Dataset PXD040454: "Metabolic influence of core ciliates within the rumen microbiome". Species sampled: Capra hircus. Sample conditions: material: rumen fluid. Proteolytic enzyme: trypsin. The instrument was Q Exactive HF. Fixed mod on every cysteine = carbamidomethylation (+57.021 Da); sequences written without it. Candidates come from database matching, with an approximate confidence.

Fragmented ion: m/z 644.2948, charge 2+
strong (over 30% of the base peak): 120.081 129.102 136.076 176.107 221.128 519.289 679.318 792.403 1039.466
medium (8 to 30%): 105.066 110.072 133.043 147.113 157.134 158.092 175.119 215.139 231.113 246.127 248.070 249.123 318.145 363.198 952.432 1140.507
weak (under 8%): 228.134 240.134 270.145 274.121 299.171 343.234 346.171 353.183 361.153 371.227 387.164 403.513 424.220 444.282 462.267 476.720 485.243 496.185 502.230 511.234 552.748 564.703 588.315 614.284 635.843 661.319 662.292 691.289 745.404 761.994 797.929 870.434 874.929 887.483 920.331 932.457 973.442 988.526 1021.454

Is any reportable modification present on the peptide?
None to report.

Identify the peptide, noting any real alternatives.
FTSCLCGVSTR
Confidence: 99%

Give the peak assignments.
* 120.081 = immonium F
* 133.043 = immonium C(cam)
* 158.092 = y(1)-NH3
* 175.119 = y(1)
* 221.128 = a(2)
* 231.113 = b(2)-H2O
* 246.127 = int. CL-CO
* 248.070 = int. SC
* 249.123 = b(2)
* 274.121 = int. CL
* 318.145 = b(3)-H2O
* 346.171 = y(3)-NH3
* 361.153 = int. SCL
* 363.198 = y(3)
* 462.267 = y(4)
* 476.720 = y(8)++
* 496.185 = b(4)
* 511.234 = y(9)-H2O++
* 519.289 = y(5)
* 662.292 = y(6)-NH3
* 679.318 = y(6)
* 792.403 = y(7)
* 952.432 = y(8)
* 1021.454 = y(9)-H2O
* 1039.466 = y(9)
* 1140.507 = y(10)

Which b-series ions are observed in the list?
b2 and b4.